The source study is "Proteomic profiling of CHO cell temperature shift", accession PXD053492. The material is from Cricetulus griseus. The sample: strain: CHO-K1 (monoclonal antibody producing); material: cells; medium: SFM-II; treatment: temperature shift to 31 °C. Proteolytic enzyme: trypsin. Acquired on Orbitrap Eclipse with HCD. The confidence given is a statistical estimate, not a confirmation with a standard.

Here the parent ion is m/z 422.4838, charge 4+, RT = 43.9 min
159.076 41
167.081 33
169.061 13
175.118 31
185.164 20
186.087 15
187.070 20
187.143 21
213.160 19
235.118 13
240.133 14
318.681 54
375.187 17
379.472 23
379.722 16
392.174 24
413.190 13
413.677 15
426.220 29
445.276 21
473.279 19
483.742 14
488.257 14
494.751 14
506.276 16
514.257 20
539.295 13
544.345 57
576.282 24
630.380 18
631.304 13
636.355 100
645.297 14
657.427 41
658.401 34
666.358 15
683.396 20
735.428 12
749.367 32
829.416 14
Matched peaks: 175.12 [y1+ +R] | 426.22 [y3+ +HN] | 539.30 [y4+ +L] | 636.36 [y5+ +P] | 318.68 [y5++] | 735.43 [y6+ +V] | 473.28 [y12+++] | 379.47 [y13++++ +P] | 683.40 [internal PHHVLV] | 379.72 [y13++++ M+1]
Peptide matches:
  DGPPHHVLVVPLHNR 90%
Mods: none
Elemental formula: C76H119N25O19
Mass error: -3.1 ppm
Matched intensity: 33%
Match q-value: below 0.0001
Observed mass: 1685.906 Da
Stretches of unproven order: D1-G2, P4-V9, H13-N14